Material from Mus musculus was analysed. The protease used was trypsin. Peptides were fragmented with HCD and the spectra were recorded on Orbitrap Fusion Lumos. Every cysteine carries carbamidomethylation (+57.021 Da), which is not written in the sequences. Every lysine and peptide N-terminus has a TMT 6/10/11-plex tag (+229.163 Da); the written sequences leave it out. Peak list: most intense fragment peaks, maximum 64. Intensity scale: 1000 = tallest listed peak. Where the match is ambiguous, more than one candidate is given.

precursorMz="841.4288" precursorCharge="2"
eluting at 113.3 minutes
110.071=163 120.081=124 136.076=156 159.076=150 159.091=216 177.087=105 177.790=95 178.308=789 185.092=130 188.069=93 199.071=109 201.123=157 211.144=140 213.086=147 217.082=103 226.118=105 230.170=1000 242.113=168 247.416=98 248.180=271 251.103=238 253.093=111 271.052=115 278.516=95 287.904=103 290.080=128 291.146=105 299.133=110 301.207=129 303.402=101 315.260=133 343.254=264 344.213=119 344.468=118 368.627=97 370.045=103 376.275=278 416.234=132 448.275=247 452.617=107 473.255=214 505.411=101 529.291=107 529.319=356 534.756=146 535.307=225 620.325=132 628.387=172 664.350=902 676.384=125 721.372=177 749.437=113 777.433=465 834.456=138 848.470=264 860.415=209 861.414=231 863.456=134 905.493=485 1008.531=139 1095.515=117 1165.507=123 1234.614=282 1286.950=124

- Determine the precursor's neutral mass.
  Evaluating 2 × (m/z − 1.00728) gives 1680.843 Da.

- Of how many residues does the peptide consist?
  The peptide is 15 residues long.

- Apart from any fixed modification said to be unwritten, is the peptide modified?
  Nope.

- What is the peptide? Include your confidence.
  FASEIAGVDDLGTTG (confidence 99%)

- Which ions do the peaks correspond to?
  177.087 [y2], 448.275 [b2], 535.307 [b3], 664.350 [b4], 777.433 [b5], 848.470 [b6], 905.493 [b7], 1234.614 [b10], 159.076 [y2-H2O], 749.437 [a5], 120.081 [F immonium], 230.170 [intact tag]

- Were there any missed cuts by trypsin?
  It has none.